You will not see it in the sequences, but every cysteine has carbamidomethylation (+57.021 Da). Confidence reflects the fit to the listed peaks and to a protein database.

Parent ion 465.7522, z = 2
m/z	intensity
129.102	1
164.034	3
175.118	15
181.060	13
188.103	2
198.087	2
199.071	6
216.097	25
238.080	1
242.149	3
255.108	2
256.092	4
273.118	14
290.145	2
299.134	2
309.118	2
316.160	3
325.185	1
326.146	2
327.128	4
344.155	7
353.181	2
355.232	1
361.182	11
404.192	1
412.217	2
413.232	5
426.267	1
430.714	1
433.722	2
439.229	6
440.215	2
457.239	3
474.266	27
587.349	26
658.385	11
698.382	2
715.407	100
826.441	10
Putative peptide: SQGAIIADR
Confidence: 99%
Other possibilities: none close
Modified residues: none; Elemental formula: C38H67N13O14; Monoisotopic mass: 929.4930 Da; Cleavages seen: 7 of 8; Measured neutral mass: 929.490 Da; Residues the ladder does not order: S1-Q2
Assigned peaks: 175.118 y1; 188.103 a2; 198.087 b2-H2O; 199.071 b2-NH3; 216.097 b2; 242.149 int. GAI; 255.108 b3-H2O; 256.092 b3-NH3; 273.118 b3; 290.145 y2; 316.160 a4; 326.146 b4-H2O; 327.128 b4-NH3; 344.155 b4; 355.232 int. GAII; 361.182 y3; 413.232 y8-H2O++; 439.229 b5-H2O; 440.215 b5-NH3; 457.239 b5; 474.266 y4; 587.349 y5; 658.385 y6; 698.382 y7-NH3; 715.407 y7; 826.441 y8-NH3

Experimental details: The biological source of the sample is Homo sapiens. Digestion enzyme: trypsin. Tandem mass spectra were obtained by HCD.